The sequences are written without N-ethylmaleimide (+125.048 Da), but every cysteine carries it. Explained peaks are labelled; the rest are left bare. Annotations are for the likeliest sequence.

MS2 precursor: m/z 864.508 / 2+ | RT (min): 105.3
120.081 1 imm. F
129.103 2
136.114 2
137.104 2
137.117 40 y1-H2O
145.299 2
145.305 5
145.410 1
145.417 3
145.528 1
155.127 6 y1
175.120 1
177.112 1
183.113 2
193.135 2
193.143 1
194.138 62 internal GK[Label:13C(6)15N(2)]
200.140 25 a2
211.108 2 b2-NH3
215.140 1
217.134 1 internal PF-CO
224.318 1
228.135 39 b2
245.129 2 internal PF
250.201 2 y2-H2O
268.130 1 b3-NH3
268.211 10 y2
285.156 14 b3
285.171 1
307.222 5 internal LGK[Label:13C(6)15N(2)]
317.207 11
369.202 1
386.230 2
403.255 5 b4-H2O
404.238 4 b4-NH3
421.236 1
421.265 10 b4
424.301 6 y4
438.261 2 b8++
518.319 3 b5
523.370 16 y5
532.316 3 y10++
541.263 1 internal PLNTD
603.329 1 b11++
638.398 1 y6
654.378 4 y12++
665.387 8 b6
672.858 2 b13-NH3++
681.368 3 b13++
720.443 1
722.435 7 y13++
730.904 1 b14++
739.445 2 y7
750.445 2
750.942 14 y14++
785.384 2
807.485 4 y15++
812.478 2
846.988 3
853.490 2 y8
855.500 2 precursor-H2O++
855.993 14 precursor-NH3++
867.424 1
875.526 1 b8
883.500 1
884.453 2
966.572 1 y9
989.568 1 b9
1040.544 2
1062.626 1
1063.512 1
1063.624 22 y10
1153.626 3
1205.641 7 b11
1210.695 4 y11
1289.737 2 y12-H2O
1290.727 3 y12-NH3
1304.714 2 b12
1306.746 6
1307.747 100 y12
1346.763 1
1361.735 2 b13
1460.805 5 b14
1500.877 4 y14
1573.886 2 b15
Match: NLGK[Label:13C(6)15N(2)]PFPLNTDVGVLK[Label:13C(6)15N(2)] (0.99)
Mods: a heavy SILAC label on K4 and a heavy SILAC label on K16; Share of listed intensity explained: 87%; Backbone bonds with an ion: 15 of 15; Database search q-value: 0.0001; Order not fixed by the main ion series: none

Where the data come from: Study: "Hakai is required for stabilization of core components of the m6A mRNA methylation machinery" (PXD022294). Taxon: Drosophila melanogaster. Sample details: strain: S2R+; material: cells; silac mix: Hakai knockdown (heavy) vs lacZ control knockdown (light), forward. Proteins were digested with trypsin. MS/MS on Q Exactive Plus, fragmentation by HCD.